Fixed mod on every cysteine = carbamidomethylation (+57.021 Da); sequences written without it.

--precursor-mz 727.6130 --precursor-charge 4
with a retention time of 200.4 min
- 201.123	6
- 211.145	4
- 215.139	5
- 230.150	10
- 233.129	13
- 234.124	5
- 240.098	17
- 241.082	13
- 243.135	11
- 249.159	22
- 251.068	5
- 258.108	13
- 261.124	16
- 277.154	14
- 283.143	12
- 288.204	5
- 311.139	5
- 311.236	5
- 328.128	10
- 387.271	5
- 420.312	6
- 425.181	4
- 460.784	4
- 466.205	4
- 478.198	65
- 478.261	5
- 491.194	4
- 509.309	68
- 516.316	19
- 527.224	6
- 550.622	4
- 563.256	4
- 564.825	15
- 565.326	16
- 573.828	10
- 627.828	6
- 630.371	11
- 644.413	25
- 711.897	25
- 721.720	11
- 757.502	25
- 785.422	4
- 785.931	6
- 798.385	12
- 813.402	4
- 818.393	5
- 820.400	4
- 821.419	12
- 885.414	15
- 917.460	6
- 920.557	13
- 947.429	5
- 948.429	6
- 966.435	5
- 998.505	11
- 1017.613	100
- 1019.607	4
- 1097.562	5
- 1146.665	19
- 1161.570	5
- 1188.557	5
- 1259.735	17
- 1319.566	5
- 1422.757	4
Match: EQWTKYEEENFYLEPYLKEVIR picked at isotope +1 (prob. 90%)
Modifications: none
Chemical formula: C136H196N30O41
Monoisotopic mass: 2905.4174 Da
Organism: Homo sapiens
Observed mass: 2906.423 Da (M+1 peak)
Order not shown by the fragments: E1-Q2, W3-N10, I21-R22
Explained peaks:
288.204,y2
387.271,y3
516.316,y4
644.413,y5
757.502,y6
920.557,y7
460.784,y7 2+
1017.613,y8
509.309,y8 2+
1146.665,y9
573.828,y9 2+
1259.735,y10
630.371,y10 2+
711.897,y11 2+
785.422,y12 2+
258.108,b2
564.825,y9-H2O 2+
565.326,y9-NH3 2+
240.098,b2-H2O
241.082,b2-NH3
527.224,b4-H2O
818.393,b6-H2O
947.429,b7-H2O
1319.566,b10-H2O
215.139,int. LE-CO
230.150,int. TK
233.129,int. PY-CO
243.135,int. LE
249.159,int. YL-CO
261.124,int. PY
277.154,int. YL
283.143,int. FY-CO
311.139,int. FY
425.181,int. NFY
785.931,y12 2+ isotope
948.429,b7-H2O isotope

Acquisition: Species of origin: Homo sapiens. Recorded for this sample: material: colon mucosa biopsy; clinical group: rheumatoid arthritis, gastrointestinal healthy; method: label-free LC-MS/MS, Q Exactive Plus, positive DDA. Cleavage enzyme: trypsin. Which fragmentation method? HCD.